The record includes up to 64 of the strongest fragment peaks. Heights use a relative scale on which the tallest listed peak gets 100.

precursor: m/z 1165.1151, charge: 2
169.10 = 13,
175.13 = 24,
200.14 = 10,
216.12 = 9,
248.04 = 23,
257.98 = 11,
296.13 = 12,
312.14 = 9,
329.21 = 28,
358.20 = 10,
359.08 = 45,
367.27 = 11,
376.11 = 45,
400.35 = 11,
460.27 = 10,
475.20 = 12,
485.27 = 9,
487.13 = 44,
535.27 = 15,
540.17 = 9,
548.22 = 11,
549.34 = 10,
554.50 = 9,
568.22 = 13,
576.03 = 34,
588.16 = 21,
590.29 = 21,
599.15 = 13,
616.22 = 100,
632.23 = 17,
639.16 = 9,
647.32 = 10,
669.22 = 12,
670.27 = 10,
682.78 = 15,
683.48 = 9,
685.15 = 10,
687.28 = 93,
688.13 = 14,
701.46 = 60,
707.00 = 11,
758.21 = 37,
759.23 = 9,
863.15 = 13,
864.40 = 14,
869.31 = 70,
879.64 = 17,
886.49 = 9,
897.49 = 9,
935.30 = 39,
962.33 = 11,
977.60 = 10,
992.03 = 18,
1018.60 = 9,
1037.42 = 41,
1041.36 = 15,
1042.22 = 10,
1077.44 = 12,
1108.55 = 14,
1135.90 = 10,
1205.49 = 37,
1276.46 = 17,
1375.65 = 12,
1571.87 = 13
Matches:
* [+26.0157]-FGQQEAAPVVAPAPAPAPEVQTK (confidence 0.90)
Modified residues: an acetaldehyde adduct on the N-terminus
Monoisotopic mass: 2328.2114 Da
Matched intensity: 56%
Cleavages seen: 15 of 22
Precursor neutral mass: 2328.216 Da
Order not shown by the fragments: F1-Q3, P8-V9, P14-A15, P16-A17, P18-E19, T22-K23
Explained peaks: 248.04: y2; 359.08: b3; 376.11: y3; 475.20: y4; 487.13: b4; 588.16: a5; 599.15: b5-17; 616.22: b5; 669.22: b6-18; 687.28: b6; 688.13: b6 M+1; 701.46: y6; 758.21: b7; 759.23: b7 M+1; 869.31: y8; 1037.42: y10; 1108.55: y11; 1205.49: y12; 1276.46: y13; 1375.65: y14; 1571.87: y16

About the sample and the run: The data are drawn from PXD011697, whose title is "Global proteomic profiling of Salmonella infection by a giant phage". The sample was sourced from Salmonella phage SPN3US. Sample conditions: material: cells; medium: M9CA medium with glucose. The digesting enzyme was trypsin. Acquisition instrument: Orbitrap Fusion Lumos. Fragment m/z values are accurate only to about 0.5.